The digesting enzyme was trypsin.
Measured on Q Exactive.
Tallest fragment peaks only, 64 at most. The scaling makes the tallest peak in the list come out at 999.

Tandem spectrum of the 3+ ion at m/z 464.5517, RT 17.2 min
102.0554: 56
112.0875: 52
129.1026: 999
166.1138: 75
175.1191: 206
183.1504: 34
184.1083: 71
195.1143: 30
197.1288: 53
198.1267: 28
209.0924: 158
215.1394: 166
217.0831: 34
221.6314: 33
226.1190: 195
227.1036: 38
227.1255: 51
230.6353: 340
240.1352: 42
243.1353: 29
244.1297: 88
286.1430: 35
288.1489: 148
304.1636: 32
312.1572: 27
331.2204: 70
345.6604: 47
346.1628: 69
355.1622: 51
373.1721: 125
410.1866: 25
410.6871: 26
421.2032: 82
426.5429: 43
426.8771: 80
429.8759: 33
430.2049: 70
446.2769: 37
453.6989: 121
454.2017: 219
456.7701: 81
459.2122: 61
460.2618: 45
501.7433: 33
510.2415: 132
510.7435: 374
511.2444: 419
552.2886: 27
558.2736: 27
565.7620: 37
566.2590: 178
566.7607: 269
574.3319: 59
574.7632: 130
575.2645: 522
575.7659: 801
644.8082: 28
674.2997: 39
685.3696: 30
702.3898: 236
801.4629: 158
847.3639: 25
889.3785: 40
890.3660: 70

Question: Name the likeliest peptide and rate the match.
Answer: DKEISEDDERR, probability 99%

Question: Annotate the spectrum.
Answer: 102.06: imm(E); 112.09: imm(R-NH3); 166.11: y2^2; 175.12: y1; 221.63: y3-H2O^2; 226.12: b2-H2O; 227.10: b2-NH3; 230.64: y3^2; 244.13: b2; 288.15: y4^2; 331.22: y2; 345.66: y5^2; 355.16: b3-H2O; 373.17: b3; 410.19: y6^2; 410.69: y6^2 isotope; 453.70: y7^2; 459.21: int(EISE); 460.26: y3; 510.24: y8^2; 565.76: y9-H2O^2; 574.76: y9^2

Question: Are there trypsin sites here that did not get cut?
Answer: 2 skipped, after K2 and R10.

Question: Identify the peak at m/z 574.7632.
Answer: mz=574.7632; ion=y9^2; description=the last 9 residues (EISEDDERR), charge 2+

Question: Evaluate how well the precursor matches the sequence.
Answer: The mass error is +0.6 ppm, as the calculated m/z is 464.5514.

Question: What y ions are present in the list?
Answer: y1, y2, y3, y4, y5, y6, y7, y8 and y9.